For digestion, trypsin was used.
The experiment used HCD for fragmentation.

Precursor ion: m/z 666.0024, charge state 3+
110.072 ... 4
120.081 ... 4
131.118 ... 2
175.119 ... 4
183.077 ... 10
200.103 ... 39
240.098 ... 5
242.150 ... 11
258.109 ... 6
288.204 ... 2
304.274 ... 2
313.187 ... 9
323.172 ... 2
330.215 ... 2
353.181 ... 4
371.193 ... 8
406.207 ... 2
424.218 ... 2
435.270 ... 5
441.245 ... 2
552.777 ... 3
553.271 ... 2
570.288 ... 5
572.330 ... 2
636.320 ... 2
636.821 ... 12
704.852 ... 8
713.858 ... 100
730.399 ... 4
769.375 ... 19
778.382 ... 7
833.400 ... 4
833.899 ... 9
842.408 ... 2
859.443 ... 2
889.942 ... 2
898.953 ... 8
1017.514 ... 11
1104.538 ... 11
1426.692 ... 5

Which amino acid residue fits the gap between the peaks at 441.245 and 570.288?
The match is glutamate (E): gap 129.043, residue mass 129.043.

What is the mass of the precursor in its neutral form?
1994.985 Da = 3 × (m/z − 1.00728).

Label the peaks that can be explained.
imm(H) 110.072
imm(F) 120.081
y1 175.119
b2-NH3 183.077
b2 200.103
int(QE-H2O) 240.098
int(QL) 242.150
int(QE) 258.109
y2 288.204
b3 313.187
int(PGPA) 323.172
int(LQE-H2O) 353.181
int(LQE) 371.193
b4-NH3 424.218
y3 435.270
b4 441.245
y10²⁺ 552.777
b5 570.288
y4 572.330
y12²⁺ 636.821
y14-H2O²⁺ 704.852
y14²⁺ 713.858
y6 730.399
y15-H2O²⁺ 769.375
y15²⁺ 778.382
y16-H2O²⁺ 833.400
y16-NH3²⁺ 833.899
y16²⁺ 842.408
y7 859.443
y17-H2O²⁺ 889.942
y17²⁺ 898.953
y9 1017.514
y10 1104.538

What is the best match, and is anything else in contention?
AQLQEPGPASGTESAHFLR - confident

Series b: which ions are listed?
b2, b3, b4 and b5.

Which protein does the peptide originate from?
Enkurin domain-containing protein 1 (ENKD1, Q9H0I2), residues 148 to 166.

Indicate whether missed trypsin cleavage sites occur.
None.

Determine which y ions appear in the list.
y1, y2, y3, y4, y6, y7, y9, y10, y12, y14, y15, y16 and y17.